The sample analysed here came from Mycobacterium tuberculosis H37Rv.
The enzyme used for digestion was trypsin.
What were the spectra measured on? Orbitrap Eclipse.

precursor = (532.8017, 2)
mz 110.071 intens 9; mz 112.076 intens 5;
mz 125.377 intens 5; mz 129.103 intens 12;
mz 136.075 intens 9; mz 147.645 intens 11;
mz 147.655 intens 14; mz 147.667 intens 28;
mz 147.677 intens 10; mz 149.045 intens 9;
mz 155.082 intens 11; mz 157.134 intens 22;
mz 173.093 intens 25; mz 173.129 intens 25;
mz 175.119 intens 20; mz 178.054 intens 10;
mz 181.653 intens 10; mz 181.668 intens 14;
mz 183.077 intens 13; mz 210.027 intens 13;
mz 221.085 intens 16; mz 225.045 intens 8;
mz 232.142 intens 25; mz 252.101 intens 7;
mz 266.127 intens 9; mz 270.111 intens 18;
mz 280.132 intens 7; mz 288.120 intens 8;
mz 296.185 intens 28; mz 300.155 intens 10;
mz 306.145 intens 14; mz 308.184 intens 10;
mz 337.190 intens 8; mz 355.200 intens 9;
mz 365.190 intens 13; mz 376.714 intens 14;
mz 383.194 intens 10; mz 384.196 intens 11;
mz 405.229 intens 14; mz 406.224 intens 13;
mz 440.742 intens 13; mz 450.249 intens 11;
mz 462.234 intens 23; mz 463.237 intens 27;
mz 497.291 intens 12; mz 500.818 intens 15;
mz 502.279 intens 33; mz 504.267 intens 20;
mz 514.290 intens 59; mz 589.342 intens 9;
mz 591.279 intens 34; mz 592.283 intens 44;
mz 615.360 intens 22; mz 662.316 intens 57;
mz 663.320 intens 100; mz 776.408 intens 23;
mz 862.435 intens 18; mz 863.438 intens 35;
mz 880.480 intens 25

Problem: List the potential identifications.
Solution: AIAGHIGAQAR 99%

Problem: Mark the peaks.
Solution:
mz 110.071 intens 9 Imm-H; mz 112.076 intens 5 n/a;
mz 125.377 intens 5 n/a; mz 129.103 intens 12 n/a;
mz 136.075 intens 9 n/a; mz 147.645 intens 11 n/a;
mz 147.655 intens 14 n/a; mz 147.667 intens 28 n/a;
mz 147.677 intens 10 n/a; mz 149.045 intens 9 n/a;
mz 155.082 intens 11 n/a; mz 157.134 intens 22 a2;
mz 173.093 intens 25 n/a; mz 173.129 intens 25 n/a;
mz 175.119 intens 20 y1; mz 178.054 intens 10 n/a;
mz 181.653 intens 10 n/a; mz 181.668 intens 14 n/a;
mz 183.077 intens 13 n/a; mz 210.027 intens 13 n/a;
mz 221.085 intens 16 n/a; mz 225.045 intens 8 n/a;
mz 232.142 intens 25 n/a; mz 252.101 intens 7 n/a;
mz 266.127 intens 9 int. AGH; mz 270.111 intens 18 n/a;
mz 280.132 intens 7 n/a; mz 288.120 intens 8 n/a;
mz 296.185 intens 28 n/a; mz 300.155 intens 10 n/a;
mz 306.145 intens 14 n/a; mz 308.184 intens 10 y6^2+;
mz 337.190 intens 8 b8-H2O^2+; mz 355.200 intens 9 n/a;
mz 365.190 intens 13 n/a; mz 376.714 intens 14 y7^2+;
mz 383.194 intens 10 n/a; mz 384.196 intens 11 n/a;
mz 405.229 intens 14 y8^2+; mz 406.224 intens 13 n/a;
mz 440.742 intens 13 y9^2+; mz 450.249 intens 11 b5;
mz 462.234 intens 23 n/a; mz 463.237 intens 27 n/a;
mz 497.291 intens 12 y10^2+; mz 500.818 intens 15 n/a;
mz 502.279 intens 33 y5; mz 504.267 intens 20 n/a;
mz 514.290 intens 59 n/a; mz 589.342 intens 9 n/a;
mz 591.279 intens 34 n/a; mz 592.283 intens 44 n/a;
mz 615.360 intens 22 y6; mz 662.316 intens 57 n/a;
mz 663.320 intens 100 n/a; mz 776.408 intens 23 n/a;
mz 862.435 intens 18 n/a; mz 863.438 intens 35 n/a;
mz 880.480 intens 25 y9

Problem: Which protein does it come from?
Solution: Probable conserved transmembrane protein (Rv3645, I6X7Z3), residues 459 to 469.

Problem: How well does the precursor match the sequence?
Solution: That is an error of +0.2 ppm, since the calculated m/z is 532.8016.

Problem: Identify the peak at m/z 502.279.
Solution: At m/z 502.279 the ion is y5, which denotes the last 5 residues (GAQAR), charge 1+.

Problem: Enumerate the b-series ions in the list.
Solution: b5.